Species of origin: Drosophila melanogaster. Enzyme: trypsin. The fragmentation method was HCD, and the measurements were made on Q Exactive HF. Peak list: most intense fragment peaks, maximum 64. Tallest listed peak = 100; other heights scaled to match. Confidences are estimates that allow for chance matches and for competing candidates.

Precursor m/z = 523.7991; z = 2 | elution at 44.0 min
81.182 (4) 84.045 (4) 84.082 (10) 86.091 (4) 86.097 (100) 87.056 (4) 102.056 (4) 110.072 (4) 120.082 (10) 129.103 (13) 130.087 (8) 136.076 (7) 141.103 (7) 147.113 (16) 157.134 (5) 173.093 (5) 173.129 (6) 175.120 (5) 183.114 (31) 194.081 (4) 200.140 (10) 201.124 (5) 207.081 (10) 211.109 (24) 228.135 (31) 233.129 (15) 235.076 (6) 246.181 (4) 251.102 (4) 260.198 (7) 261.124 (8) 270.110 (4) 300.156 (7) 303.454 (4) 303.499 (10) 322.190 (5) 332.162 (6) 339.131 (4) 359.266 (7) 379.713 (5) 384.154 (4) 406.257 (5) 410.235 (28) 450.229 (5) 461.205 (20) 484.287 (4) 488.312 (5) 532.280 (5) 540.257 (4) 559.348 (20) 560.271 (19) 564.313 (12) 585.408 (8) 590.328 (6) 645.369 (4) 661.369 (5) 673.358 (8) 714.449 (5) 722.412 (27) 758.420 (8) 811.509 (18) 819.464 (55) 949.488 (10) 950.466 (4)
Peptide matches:
#1 LNPYAEVLK [0.99]
Mods: none; Calculated monoisotopic mass: 1045.5808 Da; Precursor mass error: +2.7 ppm; Matched intensity: 65%; Protein's organism: Drosophila melanogaster; Order not shown by the fragments: L1-N2
Explained peaks:
86.097,imm L/I
819.464,y7
228.135,b2
410.235,y7^2+
722.412,y6
211.109,b2-NH3
461.205,int. PYAE
559.348,y5
560.271,int. PYAEV
147.113,y1
233.129,int. PY-CO
129.103,y1-H2O
200.140,a2
84.082,imm K-NH3
673.358,int. PYAEVL
261.124,int. PY
130.087,y1-NH3
359.266,y3
136.076,imm Y
260.198,y2
300.156,int. AEV
332.162,int. PYA
488.312,y4
87.056,imm N
102.056,imm E
84.045,imm E-H2O